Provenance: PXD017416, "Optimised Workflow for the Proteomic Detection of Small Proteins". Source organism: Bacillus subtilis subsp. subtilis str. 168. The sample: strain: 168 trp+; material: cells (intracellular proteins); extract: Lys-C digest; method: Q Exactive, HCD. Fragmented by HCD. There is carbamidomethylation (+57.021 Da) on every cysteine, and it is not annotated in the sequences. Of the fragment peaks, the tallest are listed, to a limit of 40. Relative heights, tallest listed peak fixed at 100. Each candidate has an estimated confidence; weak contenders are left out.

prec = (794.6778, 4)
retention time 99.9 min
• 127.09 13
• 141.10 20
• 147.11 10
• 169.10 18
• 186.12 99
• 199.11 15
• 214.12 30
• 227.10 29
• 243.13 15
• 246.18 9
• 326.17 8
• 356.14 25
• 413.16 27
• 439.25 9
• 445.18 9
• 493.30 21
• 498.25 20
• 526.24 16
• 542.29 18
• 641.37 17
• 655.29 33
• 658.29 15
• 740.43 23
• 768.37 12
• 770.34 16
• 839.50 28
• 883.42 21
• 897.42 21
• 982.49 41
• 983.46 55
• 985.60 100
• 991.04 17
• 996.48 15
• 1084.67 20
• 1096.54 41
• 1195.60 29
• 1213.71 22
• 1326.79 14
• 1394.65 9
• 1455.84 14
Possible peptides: {"NVGYSHPVEIVPEEGIEIEVPSQTKVVVK": "90%"}
Formula: C143H231N35O46
Monoisotopic mass: 3174.6812 Da
Error: +0.3 ppm
Backbone bonds with an ion: 12 of 28
Species: Bacillus subtilis
Explained peaks: 147.11 (y1); 246.18 (y2); 985.60 (y9); 493.30 (y9++); 1084.67 (y10); 1213.71 (y11); 1326.79 (y12); 1455.84 (y13); 991.04 (y18++); 214.12 (b2); 658.29 (b6); 983.46 (b9); 1096.54 (b10); 1195.60 (b11); 186.12 (a2); 199.11 (internal PE-CO); 227.10 (internal PE); 243.13 (internal EI); 326.17 (internal PVE); 356.14 (internal PEE); 413.16 (internal PEEG); 439.25 (internal PVEI); 445.18 (internal GYSH); 526.24 (internal PEEGI); 542.29 (internal PSQTK); 655.29 (internal PEEGIE)